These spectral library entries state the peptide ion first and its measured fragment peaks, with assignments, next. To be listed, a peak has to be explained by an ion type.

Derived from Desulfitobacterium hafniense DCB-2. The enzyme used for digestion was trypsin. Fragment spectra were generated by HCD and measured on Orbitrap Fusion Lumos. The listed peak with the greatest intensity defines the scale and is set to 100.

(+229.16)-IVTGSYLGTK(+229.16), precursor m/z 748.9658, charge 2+
136.077 4 imm Y
201.125 1 internal VT
228.100 1 internal TGS-H2O
230.172 100 intact tag
246.111 2 internal TGS
315.262 35 a1
343.258 48 b1
376.279 19 y1
414.332 6 a2
442.327 28 b2
459.317 1 y2-H2O
477.328 11 y2
515.381 2 a3
516.339 1 y3-H2O
525.365 2 b3-H2O
534.350 33 y3
543.376 13 b3
582.387 1 b4-H2O
600.398 10 b4
629.424 1 y4-H2O
647.435 17 y4
659.435 8 a5
669.420 4 b5-H2O
687.430 20 b5
739.960 3 parent-H2O²⁺
810.500 10 y5
822.500 10 a6
832.484 7 b6-H2O
850.495 18 b6
897.533 7 y6
935.585 2 a7
936.543 1 y7-H2O
954.554 16 y7
963.580 12 b7
1020.602 7 b8
1037.592 3 y8-H2O
1055.603 23 y8
1093.655 2 a9
1121.650 4 b9
1136.661 2 y9-H2O
1154.672 23 y9
Conf.: high